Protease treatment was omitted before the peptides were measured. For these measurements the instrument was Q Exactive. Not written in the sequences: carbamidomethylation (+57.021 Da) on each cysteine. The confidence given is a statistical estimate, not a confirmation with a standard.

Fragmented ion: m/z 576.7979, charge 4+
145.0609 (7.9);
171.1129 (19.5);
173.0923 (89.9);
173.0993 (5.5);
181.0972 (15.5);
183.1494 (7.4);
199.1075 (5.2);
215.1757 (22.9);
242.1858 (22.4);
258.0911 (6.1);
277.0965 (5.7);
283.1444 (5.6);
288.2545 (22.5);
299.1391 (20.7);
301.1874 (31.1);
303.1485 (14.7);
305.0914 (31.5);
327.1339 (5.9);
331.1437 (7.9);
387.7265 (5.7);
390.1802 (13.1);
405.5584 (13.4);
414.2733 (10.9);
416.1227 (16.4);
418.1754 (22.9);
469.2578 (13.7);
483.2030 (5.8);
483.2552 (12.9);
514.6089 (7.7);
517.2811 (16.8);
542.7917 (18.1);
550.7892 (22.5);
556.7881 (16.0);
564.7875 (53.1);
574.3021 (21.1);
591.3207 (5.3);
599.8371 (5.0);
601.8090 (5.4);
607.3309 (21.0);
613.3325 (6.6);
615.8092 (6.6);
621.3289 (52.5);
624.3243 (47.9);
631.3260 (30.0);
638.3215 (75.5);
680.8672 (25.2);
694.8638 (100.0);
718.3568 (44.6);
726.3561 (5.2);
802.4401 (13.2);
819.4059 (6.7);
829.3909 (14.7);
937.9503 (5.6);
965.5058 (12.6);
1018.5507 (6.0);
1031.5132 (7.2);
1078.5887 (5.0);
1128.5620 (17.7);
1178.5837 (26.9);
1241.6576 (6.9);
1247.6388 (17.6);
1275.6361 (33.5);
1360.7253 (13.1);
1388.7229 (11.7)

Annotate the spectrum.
{"a(2)": 183.15, "internal GCI": 331.14, "y(4)": 517.28, "y(5)": 574.30, "b(9)^2+": 621.33, "y(6)": 631.33, "b(10)^2+": 694.86, "y(7)": 718.36, "b(6)": 802.44, "y(8)": 819.41, "b(8)": 1078.59, "b(9)": 1241.66, "a(10)": 1360.73, "b(10)": 1388.72}

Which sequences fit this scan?
IPCKRFIYYFPTSGGCIKP
Estimated confidence: 90%
Alternative assignments: IPCKRFYIYFPTSGGCIKP [5%]
Two adjacent residues could be the other way round.

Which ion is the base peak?
m/z 694.8638 represents b(10)^2+, namely the first 10 residues (IPCKRFIYYF), charge 2+.

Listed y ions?
y4, y5, y6, y7 and y8.